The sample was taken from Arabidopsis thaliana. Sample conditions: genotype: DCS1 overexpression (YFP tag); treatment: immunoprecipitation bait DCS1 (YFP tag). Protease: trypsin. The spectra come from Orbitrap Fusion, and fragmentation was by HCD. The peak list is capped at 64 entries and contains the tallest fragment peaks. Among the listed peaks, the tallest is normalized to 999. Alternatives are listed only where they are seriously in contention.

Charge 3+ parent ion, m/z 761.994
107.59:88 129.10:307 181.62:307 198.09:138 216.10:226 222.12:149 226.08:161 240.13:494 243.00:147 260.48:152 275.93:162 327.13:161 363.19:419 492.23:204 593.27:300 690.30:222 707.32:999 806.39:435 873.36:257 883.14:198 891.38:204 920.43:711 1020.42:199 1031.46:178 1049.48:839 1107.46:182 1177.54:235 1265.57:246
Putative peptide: EKEESSSNESQENVNTESEK (99%)
Chemical formula: C88H142N26O45; Share of listed intensity explained: 79%; Stretches of unproven order: E1-S6, S7-N8, S18-K20
Explained peaks:
y6+: 707.32
y9+: 1049.48
y8+: 920.43
b2-H2O+: 240.13
y7+: 806.39
y3+: 363.19
y1-H2O+: 129.10
y5+: 593.27
b8-H2O+: 873.36
y10+: 1177.54
int(SQ): 216.10
b6+: 690.30
b8+: 891.38
y4+: 492.23
b9+: 1020.42
b10+: 1107.46
y9-H2O+: 1031.46
int(SQ-H2O): 198.09